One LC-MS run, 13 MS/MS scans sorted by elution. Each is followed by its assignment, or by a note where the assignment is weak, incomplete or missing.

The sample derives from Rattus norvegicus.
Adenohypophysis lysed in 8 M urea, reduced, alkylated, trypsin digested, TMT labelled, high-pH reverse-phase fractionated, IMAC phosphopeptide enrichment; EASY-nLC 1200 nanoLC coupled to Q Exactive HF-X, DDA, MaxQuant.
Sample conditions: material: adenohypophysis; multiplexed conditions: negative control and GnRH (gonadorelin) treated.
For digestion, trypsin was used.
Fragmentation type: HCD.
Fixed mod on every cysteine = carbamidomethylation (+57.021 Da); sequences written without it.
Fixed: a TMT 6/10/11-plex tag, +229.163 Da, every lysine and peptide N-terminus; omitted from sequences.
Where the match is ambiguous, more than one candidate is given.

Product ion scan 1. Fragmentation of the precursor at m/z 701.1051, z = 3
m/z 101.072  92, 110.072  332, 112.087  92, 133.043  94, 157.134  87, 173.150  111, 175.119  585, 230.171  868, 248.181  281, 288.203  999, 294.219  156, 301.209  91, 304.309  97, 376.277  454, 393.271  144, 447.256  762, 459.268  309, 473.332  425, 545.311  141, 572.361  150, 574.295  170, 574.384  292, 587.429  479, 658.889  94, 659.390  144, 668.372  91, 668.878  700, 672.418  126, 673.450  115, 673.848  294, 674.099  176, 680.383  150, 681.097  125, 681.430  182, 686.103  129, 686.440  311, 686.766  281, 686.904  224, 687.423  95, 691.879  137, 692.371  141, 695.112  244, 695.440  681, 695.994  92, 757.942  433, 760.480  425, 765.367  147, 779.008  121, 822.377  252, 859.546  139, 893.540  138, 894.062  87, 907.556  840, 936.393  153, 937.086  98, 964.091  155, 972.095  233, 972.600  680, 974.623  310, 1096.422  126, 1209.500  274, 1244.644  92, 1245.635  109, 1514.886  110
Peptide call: KPTP[Oxidation]STLKAGELR
Probability: 0.35
Measured neutral mass: 2100.293 Da
Fragment annotation:
mz,ion
112.087,immonium R-NH3
175.119,y1
230.171,cleaved tag
288.203,y2
294.219,b1^2
393.271,b3^2
545.311,y5
587.429,b1
658.889,y10^2
659.390,y10^2 M+1
695.112,parent-H2O^3
695.440,parent-NH3^3
757.942,y12^2
779.008,b8^2
907.556,b11^2
964.091,b12^2
1514.886,y12

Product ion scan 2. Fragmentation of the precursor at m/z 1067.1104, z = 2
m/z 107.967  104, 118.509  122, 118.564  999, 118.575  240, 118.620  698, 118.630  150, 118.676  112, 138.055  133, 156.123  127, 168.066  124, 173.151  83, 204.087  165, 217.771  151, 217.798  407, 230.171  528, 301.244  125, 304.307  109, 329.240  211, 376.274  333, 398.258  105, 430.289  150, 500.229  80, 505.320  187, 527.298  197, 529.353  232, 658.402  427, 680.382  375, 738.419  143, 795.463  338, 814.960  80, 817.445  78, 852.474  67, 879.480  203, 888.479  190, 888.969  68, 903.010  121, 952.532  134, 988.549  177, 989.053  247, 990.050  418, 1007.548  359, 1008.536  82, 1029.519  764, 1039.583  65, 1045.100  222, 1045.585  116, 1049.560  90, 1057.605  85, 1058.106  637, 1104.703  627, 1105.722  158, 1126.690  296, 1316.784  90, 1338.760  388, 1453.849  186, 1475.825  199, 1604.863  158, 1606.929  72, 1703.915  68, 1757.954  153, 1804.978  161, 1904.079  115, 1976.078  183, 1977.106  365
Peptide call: VTVEHPDKLEEK + a sodium ion in place of a proton (+21.982 Da) (site open)
Probability: 0.90
Source protein: Maltose/maltodextrin-binding periplasmic protein (malE, P0AEX9) | Measured neutral mass: 2132.206 Da
Fragment annotation:
mz,ion
230.171,cleaved tag
301.244,a1
329.240,b1
376.274,y1
430.289,b2
505.320,y2
529.353,b3
658.402,b4
738.419,y8^2
795.463,b5
814.960,b10^2
852.474,y10^2
879.480,b11^2
903.010,y11^2
1029.519,b7
1058.106,parent-H2O^2
1104.703,y5
1338.760,y7
1475.825,y8
1604.863,y9
1703.915,y10
1757.954,b11
1804.978,y11

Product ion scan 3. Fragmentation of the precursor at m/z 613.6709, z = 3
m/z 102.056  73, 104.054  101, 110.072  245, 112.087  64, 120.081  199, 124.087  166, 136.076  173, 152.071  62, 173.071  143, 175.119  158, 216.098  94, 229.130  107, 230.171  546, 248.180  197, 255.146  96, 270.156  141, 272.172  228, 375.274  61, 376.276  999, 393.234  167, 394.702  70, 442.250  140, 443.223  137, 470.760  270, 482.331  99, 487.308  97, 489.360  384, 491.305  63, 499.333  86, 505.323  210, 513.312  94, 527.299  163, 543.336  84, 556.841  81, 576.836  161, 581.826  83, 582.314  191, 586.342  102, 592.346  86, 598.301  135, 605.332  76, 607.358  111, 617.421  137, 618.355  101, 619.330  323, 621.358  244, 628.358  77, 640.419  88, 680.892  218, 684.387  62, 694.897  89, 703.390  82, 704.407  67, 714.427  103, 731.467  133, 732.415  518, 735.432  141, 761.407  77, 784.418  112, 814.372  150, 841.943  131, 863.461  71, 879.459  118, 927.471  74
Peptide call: no confident match
Measured neutral mass: 1837.991 Da

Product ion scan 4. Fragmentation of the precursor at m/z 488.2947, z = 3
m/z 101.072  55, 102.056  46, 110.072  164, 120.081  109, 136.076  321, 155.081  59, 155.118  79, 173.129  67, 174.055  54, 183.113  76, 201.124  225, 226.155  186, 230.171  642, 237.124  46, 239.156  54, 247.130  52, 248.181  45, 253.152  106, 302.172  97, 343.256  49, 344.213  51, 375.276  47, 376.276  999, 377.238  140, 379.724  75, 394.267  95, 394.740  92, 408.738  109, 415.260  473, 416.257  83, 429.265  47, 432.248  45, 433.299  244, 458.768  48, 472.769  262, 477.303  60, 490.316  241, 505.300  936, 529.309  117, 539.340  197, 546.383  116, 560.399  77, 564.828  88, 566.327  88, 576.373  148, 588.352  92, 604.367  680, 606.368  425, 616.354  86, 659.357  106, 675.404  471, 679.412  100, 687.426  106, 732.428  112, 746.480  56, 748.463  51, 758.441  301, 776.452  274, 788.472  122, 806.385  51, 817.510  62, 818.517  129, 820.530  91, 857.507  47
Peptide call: FQVAT[Dehydrated]VTEK
Probability: 0.55
Runners-up: FQVATVT[Dehydrated]EK, probability 0.10
Measured neutral mass: 1461.862 Da
Fragment annotation, assuming the first:
mz,ion
101.072,immonium Q
102.056,immonium E
120.081,immonium F
155.081,AT[Dehydrated] internal
155.118,T[Dehydrated]V-CO internal
173.129,VT-CO internal
183.113,T[Dehydrated]V internal
201.124,VT internal
230.171,cleaved tag
344.213,y4-H2O^2
376.276,y1
377.238,b1
394.740,y5^2
477.303,a2
505.300,b2
576.373,a3
588.352,y3-H2O
604.367,b3
606.368,y3
675.404,b4
687.426,y4-H2O
758.441,b5
788.472,y5
857.507,b6

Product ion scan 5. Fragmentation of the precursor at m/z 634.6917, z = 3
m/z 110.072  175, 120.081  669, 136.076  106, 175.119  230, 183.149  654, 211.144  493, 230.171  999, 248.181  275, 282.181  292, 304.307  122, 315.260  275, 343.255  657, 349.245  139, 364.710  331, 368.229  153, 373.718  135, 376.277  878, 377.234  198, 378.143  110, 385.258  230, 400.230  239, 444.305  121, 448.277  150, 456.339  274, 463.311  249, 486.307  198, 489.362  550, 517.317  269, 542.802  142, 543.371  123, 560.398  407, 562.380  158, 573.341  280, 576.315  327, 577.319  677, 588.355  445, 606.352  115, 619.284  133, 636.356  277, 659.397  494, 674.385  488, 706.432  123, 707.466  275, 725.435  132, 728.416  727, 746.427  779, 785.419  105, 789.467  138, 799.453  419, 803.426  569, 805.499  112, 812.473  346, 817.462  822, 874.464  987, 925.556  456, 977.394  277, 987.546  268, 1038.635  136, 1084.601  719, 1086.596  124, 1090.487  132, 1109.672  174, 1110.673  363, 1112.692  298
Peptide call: SLSAASAPLAETSTPLR via the M+1 peak
Probability: 0.98
Explained intensity: 45% | Bond coverage: 13 of 16 | Source protein: ProSAAS (Pcsk1n, Q9QXU9) | Measured neutral mass: 1901.053 Da (M+1 peak) | Order not fixed by the main ion series: S1-S3, P15-L16
Fragment annotation:
mz,ion
175.119,y1
230.171,cleaved tag
282.181,APL internal
368.229,y3-NH3
385.258,y3
486.307,y4
517.317,b3
542.802,y10^2
573.341,y5
588.355,b4
659.397,b5
674.385,y6
728.416,b6-H2O
746.427,b6
785.419,y7-H2O
789.467,a7
799.453,b7-H2O
803.426,y7
817.462,b7
874.464,y8
987.546,y9
1084.601,y10

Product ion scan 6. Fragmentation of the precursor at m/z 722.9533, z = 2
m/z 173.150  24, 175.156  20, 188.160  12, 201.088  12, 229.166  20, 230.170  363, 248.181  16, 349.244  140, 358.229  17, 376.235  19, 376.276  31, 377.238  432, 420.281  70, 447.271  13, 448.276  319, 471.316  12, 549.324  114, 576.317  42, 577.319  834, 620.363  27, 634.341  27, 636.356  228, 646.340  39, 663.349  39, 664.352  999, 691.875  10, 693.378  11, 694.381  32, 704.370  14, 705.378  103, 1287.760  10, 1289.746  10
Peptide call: not identified
Measured neutral mass: 1443.892 Da

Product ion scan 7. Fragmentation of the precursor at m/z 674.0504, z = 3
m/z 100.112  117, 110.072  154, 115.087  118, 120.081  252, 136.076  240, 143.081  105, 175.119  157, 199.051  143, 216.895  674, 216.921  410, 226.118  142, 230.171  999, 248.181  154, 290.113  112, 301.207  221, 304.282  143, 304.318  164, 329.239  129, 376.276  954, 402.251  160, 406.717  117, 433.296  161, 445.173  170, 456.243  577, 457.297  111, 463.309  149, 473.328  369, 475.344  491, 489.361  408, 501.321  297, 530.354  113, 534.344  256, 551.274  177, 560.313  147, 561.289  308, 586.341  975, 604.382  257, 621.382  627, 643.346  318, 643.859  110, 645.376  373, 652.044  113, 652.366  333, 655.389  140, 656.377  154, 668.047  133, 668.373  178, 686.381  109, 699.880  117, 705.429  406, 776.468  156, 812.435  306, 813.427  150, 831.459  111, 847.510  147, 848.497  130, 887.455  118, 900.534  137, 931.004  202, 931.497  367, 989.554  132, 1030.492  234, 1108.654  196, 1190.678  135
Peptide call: ESRPPDFLNISASK via the M+1 peak
Probability: 0.99
Explained intensity: 32% | Bond coverage: 7 of 13 | Source protein: BBX high mobility group box domain containing (Bbx, A0A8I5ZRG6) | Measured neutral mass: 2019.129 Da (M+1 peak) | Order not fixed by the main ion series: E1-D6, F7-L8
Fragment annotation:
mz,ion
120.081,immonium F
230.171,cleaved tag
376.276,y1
456.243,b6^2
463.309,y2
534.344,y3
621.382,y4
643.346,b9^2
652.366,y10-NH3^2
668.047,parent-NH3^3
699.880,b10^2
813.427,b13-H2O^2
848.497,y6
1108.654,y8

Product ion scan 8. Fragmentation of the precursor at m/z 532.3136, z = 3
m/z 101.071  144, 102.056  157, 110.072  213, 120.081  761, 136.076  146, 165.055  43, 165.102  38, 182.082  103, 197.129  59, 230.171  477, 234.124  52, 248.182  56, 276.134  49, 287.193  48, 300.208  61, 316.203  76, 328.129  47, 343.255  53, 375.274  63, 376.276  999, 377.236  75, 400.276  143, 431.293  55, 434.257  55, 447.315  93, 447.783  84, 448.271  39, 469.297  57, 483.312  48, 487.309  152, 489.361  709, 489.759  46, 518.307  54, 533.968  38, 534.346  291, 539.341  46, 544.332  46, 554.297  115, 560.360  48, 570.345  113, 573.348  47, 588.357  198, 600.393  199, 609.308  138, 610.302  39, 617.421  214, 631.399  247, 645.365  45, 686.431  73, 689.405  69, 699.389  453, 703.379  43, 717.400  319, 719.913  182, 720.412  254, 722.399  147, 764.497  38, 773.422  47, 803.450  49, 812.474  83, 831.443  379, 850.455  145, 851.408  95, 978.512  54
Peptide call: ESYLQIPSAK via the M+1 peak
Probability: 0.99
Explained intensity: 32% | Bond coverage: 7 of 9 | Source protein: Slit guidance ligand 2 (Slit2, A0A8I6A6K5) | Measured neutral mass: 1593.919 Da (M+1 peak) | Order not fixed by the main ion series: E1-Y3
Fragment annotation:
mz,ion
101.071,immonium Q
102.056,immonium E
136.076,immonium Y
230.171,cleaved tag
316.203,y4^2
376.276,y1
447.315,y2
534.346,y3
609.308,b3
631.399,y4
722.399,b4
850.455,b5

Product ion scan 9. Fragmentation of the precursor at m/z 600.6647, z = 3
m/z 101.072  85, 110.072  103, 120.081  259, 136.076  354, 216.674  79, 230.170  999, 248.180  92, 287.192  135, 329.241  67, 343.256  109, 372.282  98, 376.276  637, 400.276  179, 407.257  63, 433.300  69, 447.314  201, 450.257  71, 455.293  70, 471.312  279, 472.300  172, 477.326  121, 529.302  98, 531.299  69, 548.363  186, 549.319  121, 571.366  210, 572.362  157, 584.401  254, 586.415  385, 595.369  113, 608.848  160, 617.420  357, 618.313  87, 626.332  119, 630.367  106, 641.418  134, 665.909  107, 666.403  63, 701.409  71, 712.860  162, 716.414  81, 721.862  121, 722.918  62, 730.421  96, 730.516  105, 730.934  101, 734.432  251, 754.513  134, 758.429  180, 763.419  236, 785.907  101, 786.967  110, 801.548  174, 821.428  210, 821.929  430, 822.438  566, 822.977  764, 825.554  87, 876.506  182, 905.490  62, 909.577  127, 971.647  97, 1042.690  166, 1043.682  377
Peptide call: unidentified
Measured neutral mass: 1798.972 Da

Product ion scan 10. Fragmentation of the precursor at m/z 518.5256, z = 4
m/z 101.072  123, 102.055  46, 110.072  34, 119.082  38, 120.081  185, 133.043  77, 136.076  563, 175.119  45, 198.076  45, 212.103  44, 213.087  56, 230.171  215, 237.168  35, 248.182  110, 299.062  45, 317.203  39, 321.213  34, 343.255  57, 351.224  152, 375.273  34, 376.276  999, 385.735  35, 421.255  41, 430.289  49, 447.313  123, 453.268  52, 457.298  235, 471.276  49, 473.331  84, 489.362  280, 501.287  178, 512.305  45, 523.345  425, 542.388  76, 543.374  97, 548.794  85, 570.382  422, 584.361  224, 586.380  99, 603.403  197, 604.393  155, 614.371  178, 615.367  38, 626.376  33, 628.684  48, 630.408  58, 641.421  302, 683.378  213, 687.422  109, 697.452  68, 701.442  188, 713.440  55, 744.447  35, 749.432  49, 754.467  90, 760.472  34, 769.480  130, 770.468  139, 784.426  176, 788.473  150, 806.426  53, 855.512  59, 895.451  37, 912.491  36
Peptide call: GVDIVM[Oxidation]DPLGGSDTAK and a sodium ion in place of a proton (+21.982 Da), position not fixed by the fragments
Probability: 0.40
Measured neutral mass: 2070.073 Da
Fragment annotation:
mz,ion
230.171,cleaved tag
376.276,y1
430.289,y2-NH3
447.313,y2
501.287,b3
548.794,y9^2
586.380,a4
614.371,b4
713.440,b5

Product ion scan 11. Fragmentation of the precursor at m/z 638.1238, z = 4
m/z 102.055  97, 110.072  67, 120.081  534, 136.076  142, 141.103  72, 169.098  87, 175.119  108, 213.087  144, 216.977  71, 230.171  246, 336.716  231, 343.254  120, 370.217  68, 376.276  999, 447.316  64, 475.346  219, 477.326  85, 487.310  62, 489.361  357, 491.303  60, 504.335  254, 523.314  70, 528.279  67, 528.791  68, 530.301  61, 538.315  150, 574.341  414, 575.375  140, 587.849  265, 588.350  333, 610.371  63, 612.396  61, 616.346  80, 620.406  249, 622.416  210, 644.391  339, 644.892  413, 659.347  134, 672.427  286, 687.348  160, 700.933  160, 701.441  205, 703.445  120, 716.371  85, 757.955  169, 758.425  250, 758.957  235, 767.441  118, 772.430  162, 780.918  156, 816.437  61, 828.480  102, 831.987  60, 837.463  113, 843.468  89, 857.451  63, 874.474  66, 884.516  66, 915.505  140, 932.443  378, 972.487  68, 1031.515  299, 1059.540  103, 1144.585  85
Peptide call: LEESKEQVAAM[Oxidation]QAGLLK via the M+1 peak
Probability: 0.65
Measured neutral mass: 2548.466 Da (M+1 peak)
Fragment annotation:
mz,ion
102.055,immonium E
230.171,cleaved tag
343.254,b1
376.276,y1
489.361,y2
523.314,b5^2
530.301,y8-NH3^2
574.341,y9^2
587.849,b6^2
588.350,b6^2 M+1
772.430,b10^2

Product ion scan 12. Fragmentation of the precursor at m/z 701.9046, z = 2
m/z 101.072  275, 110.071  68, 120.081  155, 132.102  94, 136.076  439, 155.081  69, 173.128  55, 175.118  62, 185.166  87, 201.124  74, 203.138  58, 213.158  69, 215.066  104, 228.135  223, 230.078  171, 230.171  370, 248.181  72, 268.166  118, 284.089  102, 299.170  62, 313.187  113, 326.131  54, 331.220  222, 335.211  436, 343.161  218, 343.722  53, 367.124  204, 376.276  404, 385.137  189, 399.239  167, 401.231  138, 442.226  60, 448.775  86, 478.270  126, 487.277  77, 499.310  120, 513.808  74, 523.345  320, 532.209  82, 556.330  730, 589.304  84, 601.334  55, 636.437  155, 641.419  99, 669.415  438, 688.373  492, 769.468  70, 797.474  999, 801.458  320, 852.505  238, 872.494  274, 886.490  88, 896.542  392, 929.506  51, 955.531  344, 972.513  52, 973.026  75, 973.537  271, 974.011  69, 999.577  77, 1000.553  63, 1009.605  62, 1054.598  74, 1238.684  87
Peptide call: EETVLATVQAL
Probability: 0.99
Explained intensity: 35% | Bond coverage: 7 of 10 | Source protein: Dolichyl-diphosphooligosaccharide--protein glycosyltransferase subunit 2 (Rpn2, P25235) | Measured neutral mass: 1401.795 Da | Order not fixed by the main ion series: E1-T3, V8-Q9
Fragment annotation:
mz,ion
101.072,immonium Q
132.102,y1
203.138,y2
230.171,cleaved tag
299.170,VQA internal
313.187,y3-H2O
331.220,a1
589.304,b3
688.373,b4
797.474,y8-NH3
801.458,b5
872.494,b6
955.531,b7-H2O
973.537,b7
1054.598,b8-H2O

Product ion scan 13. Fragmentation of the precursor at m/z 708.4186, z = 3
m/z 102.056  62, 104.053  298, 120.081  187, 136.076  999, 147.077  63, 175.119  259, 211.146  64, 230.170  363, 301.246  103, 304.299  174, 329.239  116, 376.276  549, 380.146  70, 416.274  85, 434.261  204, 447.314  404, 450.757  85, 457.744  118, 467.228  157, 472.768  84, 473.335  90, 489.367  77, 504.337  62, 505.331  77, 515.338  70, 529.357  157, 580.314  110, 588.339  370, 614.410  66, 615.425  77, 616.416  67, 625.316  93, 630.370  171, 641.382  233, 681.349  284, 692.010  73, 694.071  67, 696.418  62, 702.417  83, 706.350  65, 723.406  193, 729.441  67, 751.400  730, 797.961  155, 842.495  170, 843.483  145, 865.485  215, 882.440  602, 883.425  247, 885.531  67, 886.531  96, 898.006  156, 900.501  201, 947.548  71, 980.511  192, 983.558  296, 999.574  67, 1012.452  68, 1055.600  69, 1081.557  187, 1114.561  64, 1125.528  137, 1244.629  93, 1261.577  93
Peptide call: VSIPTDLIASSGEIIK, carrying a sodium ion in place of a proton (+21.982 Da) at an undetermined site
Probability: 0.40
Measured neutral mass: 2122.234 Da
Fragment annotation:
mz,ion
230.170,cleaved tag
301.246,a1
329.239,b1
376.276,y1
416.274,b2
489.367,y2
529.357,b3
641.382,y10^2
702.417,parent-H2O^3
797.961,y13^2
842.495,b6
898.006,y15^2
1055.600,y8